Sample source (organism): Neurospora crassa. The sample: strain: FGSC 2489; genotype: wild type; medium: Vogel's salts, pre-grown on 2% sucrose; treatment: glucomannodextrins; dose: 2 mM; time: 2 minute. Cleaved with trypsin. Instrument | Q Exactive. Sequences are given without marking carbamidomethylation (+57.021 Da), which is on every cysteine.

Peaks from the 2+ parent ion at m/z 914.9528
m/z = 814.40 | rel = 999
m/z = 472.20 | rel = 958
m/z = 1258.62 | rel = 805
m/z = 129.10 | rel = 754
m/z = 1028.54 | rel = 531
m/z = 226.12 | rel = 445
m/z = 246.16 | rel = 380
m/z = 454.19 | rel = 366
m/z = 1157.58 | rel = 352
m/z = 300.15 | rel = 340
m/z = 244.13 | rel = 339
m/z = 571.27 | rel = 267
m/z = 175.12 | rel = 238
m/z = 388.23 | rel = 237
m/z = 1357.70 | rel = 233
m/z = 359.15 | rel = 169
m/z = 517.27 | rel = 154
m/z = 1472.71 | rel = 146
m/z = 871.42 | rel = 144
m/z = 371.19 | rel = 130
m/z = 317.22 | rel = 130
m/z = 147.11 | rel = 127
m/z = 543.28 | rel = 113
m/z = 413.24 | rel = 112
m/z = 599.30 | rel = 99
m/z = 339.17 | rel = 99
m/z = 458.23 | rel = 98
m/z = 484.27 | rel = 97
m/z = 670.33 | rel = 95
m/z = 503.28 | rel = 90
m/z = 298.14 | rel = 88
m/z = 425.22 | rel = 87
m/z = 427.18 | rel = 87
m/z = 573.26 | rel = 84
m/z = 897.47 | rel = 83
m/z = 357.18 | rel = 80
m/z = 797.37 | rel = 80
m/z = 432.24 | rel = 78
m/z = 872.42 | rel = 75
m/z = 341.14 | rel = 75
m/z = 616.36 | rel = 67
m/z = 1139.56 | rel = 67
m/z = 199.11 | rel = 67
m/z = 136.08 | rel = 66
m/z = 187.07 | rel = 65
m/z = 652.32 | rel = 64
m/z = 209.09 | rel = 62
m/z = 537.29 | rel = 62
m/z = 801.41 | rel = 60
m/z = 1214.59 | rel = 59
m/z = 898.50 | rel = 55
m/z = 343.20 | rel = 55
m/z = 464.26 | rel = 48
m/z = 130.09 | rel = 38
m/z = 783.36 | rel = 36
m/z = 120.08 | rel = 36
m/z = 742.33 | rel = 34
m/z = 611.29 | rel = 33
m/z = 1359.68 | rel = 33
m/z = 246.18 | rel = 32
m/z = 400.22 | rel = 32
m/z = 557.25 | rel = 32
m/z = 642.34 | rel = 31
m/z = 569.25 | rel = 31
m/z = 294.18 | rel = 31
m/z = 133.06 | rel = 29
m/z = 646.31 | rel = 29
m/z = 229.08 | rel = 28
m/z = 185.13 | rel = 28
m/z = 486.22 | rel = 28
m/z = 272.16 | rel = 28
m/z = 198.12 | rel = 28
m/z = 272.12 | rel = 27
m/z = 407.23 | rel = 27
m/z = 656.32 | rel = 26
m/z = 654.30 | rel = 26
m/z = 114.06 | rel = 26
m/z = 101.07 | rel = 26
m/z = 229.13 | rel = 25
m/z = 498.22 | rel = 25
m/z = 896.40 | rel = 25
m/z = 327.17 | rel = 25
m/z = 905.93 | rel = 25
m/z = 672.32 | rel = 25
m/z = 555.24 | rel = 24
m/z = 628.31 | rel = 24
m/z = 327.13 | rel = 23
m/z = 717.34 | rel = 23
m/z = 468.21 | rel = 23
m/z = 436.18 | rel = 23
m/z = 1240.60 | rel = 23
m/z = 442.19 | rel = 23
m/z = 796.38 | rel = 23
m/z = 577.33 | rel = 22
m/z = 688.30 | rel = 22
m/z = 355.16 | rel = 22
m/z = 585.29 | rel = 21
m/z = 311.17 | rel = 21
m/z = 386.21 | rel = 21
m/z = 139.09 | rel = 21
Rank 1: [+42.0106]-ADKDVTELTPAEEAAAR (98%)
PTMs: acetylation on the N-terminus
Chemical formula: C76H125N21O31
Precursor mass error: +3.3 ppm
Explained intensity: 61%
Cleavages seen: 14 of 16
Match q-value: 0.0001
Protein: Nuclear movement protein nudC (NCU02588, V5IQG2)
Location: 2-18
Species: Neurospora crassa
Neutral mass: 1827.891 Da
Ions assigned:
m/z 114.06: b1
m/z 175.12: y1
m/z 199.11: int(TP)
m/z 229.08: b2
m/z 229.13: y2-NH3
m/z 244.13: int(DK)
m/z 246.16: y2
m/z 272.12: int(EAA)
m/z 298.14: int(PAE)
m/z 339.17: b3-H2O
m/z 343.20: int(KDV)
m/z 357.18: b3
m/z 359.15: int(DKD)
m/z 388.23: y4
m/z 427.18: int(PAEE)
m/z 454.19: b4-H2O
m/z 458.23: y9^2+
m/z 472.20: b4
m/z 498.22: int(PAEEA)
m/z 517.27: y5
m/z 543.28: a5
m/z 569.25: int(PAEEAA)
m/z 571.27: b5
m/z 646.31: y6
m/z 672.32: b6
m/z 783.36: b7-H2O
m/z 797.37: y8-NH3
m/z 814.40: y8
m/z 1028.54: y10
m/z 1139.56: y11-H2O
m/z 1157.58: y11
m/z 1258.62: y12
m/z 1357.70: y13
m/z 1472.71: y14